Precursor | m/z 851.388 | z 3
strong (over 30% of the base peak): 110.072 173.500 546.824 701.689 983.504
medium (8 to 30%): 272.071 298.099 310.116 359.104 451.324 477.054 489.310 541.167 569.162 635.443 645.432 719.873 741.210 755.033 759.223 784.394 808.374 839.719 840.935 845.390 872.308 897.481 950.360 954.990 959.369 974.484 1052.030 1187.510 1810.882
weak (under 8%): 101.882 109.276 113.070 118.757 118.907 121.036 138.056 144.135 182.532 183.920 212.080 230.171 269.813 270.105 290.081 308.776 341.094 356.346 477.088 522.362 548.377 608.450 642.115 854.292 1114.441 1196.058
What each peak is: {"y1": 451.324, "y2": 522.362, "y3": 635.443, "y6++": 489.310, "y7++": 546.824, "y10++": 719.873, "y11++": 784.394, "y12++": 840.935, "y13++": 897.481, "y14++": 954.990, "y15++": 983.504, "y16++": 1052.030, "y16+++": 701.689, "y17+++": 755.033, "y18+++": 808.374, "b2": 290.081, "b6": 759.223, "b7": 872.308, "b9": 1114.441, "b16++": 959.369, "b2-H2O": 272.071, "b4-H2O": 569.162, "b6-H2O": 741.210, "b7-H2O": 854.292, "b16-H2O++": 950.360, "p-H2O+++": 845.390, "internal-C(+57.02)H-CO": 270.105, "internal-C(+57.02)H": 298.099, "internal-HGD": 310.116, "imm(H)": 110.072}
Hits: {"EC(+57.02)C(+57.02)HGDLLEC(+57.02)ADDRADLAK(+304.21)": "confident, 99%"}
Intensity explained: 64%
Observed mass: 2551.142 Da

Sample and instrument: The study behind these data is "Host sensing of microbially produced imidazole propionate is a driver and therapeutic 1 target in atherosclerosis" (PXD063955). Sample organism: Mus musculus. Cleaved with trypsin. Setup: Orbitrap Fusion, HCD.